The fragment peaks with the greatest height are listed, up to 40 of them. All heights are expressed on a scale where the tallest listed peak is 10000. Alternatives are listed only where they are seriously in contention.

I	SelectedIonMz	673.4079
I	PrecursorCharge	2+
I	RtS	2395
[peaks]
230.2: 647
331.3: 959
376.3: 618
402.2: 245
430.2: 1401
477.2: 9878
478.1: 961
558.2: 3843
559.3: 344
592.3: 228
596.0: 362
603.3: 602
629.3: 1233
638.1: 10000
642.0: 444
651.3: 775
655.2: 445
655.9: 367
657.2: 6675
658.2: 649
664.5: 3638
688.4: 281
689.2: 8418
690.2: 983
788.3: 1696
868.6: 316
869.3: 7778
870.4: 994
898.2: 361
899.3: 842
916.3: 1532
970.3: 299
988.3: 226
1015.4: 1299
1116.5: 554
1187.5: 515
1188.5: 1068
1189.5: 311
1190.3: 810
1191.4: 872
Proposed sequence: (+229.16)-TVQVPDTK(+229.16)
Posterior probability: 99%
Mods: a TMT 6/10/11-plex tag on the N-terminus and a TMT 6/10/11-plex tag on K8
Precursor error: -0.5 ppm
Matched intensity: 72%
Bonds covered: 7 of 7
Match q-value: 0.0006
Protein: Brefeldin A-inhibited guanine nucleotide-exchange protein 3 (Arfgef3, Q3UGY8)
Protein positions: 1742-1749
Organism: Mus musculus
Observed mass: 1344.801 Da
Order not shown by the fragments: none
Fragment matches: a2 (402.2), b2 (430.2), y2 (477.2), y2 isotope (478.1), b3 (558.2), b3 isotope (559.3), y3 (592.3), a4 (629.3), b4 (657.2), b4 isotope (658.2), precursor-H2O 2+ (664.5), y4 (689.2), y4 isotope (690.2), y5 (788.3), b6 (869.3), b6 isotope (870.4), y6-NH3 (899.3), y6 (916.3), b7 (970.3), y7 (1015.4)

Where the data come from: The sample was taken from Mus musculus. Peptides were produced with trypsin as the protease. Fragmentation was carried out by CID. The fragment scans are low resolution (about ±0.5 m/z).